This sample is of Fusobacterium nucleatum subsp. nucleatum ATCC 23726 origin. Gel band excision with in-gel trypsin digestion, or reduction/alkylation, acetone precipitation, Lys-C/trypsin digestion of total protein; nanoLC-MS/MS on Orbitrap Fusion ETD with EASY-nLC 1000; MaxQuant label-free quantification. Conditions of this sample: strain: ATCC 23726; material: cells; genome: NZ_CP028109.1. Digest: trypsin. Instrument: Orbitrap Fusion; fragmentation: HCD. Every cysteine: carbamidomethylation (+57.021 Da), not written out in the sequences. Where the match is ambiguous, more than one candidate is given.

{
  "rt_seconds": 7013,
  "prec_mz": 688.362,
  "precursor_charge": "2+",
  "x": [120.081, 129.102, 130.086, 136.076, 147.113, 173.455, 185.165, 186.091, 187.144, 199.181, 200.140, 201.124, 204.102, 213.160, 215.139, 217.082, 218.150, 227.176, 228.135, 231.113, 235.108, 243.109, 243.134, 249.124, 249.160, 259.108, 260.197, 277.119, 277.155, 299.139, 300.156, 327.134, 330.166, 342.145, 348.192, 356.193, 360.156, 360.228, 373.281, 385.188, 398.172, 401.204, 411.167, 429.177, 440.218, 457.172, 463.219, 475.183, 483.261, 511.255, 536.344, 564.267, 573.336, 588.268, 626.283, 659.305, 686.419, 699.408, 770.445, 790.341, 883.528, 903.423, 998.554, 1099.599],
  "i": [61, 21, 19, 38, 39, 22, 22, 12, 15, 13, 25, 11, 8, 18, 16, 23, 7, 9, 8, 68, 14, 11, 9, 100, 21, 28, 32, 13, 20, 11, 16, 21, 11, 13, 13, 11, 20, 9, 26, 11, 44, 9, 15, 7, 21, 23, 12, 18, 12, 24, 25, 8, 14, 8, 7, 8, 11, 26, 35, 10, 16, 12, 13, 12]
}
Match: EFTDLAYYLIK [firm]
PTMs: none
Formula: C67H98N12O19
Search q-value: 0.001
Protein: Putative mutator MutT protein (HMPREF0397_2050, D5RFR5)
Location: 229-239
Protein's organism: Fusobacterium nucleatum
Neutral mass: 1374.709 Da
Matched peaks:
147.11 → y1 +K
260.20 → y2 +I
373.28 → y3 +L
536.34 → y4 +Y
699.41 → y5 +Y
770.45 → y6 +A
883.53 → y7 +L
998.55 → y8 +D
1099.60 → y9 +T
277.12 → b2 +EF
129.10 → y1-H2O
130.09 → y1-NH3
259.11 → b2-H2O
360.16 → b3-H2O
475.18 → b4-H2O
588.27 → b5-H2O
659.31 → b6-H2O
249.12 → a2
199.18 → int LI-CO
217.08 → int TD
227.18 → int LI
235.11 → int AY
249.16 → int YL-CO
277.16 → int YL
299.14 → int YY-CO
300.16 → int DLA
327.13 → int YY
330.17 → int TDL
348.19 → int LAY
398.17 → int AYY
401.20 → int TDLA
440.22 → int YYL
463.22 → int DLAY
511.26 → int LAYY
120.08 → immonium F
136.08 → immonium Y